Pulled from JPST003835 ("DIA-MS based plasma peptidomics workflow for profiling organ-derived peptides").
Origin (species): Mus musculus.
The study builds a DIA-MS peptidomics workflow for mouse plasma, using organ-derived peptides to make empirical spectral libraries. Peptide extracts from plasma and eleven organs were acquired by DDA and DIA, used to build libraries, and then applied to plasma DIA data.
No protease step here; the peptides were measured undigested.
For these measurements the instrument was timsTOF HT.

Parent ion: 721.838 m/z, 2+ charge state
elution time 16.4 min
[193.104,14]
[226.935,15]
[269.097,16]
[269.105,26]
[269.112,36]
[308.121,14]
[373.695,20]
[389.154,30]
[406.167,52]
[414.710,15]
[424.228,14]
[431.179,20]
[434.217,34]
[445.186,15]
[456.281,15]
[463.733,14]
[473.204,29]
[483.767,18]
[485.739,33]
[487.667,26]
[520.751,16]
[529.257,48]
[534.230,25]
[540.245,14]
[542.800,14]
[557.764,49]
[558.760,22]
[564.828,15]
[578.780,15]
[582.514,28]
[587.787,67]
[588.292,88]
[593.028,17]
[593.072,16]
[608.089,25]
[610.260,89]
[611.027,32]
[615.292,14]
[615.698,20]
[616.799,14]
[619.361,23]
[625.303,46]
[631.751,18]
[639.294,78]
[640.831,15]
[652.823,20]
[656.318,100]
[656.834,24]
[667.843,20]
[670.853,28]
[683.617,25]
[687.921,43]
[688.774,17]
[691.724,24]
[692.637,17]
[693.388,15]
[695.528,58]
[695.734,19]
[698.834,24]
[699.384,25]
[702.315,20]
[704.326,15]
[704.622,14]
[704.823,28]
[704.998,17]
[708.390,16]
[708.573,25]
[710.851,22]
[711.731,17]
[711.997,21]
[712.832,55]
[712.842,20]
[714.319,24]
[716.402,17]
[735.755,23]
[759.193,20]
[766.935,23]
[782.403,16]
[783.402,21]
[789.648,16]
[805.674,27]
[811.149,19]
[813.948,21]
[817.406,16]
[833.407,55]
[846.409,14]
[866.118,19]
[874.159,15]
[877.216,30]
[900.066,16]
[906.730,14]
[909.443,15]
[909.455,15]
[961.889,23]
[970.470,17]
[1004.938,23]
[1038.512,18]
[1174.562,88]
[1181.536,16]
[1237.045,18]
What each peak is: 473.204 y4 | 610.260 y5 +H | 909.443 y8 +SVL | 1174.562 y10 +HQ | 587.787 y10 2+ | 656.318 y11 2+ +H | 269.105 b2 +MH | 406.167 b3 +H | 534.230 b4 +Q | 833.407 b7 +SVL | 970.470 b8 +H | 485.739 b8 2+ | 529.257 b9 2+ +S | 557.764 b10 2+ +G | 639.294 b11 2+ +Y | 578.780 y10-H2O 2+ | 702.315 b6-H2O | 712.832 prec-H2O 2+ | 445.186 internal-HSGY | 588.292 y10 2+ M+1
Peptide: MHHQSVLHSGYF, almost certain
Modifications: none | Monoisotopic mass: 1441.6561 Da | Matched intensity: 37% | Taxon: Mus musculus | Order not shown by the fragments: S5-L7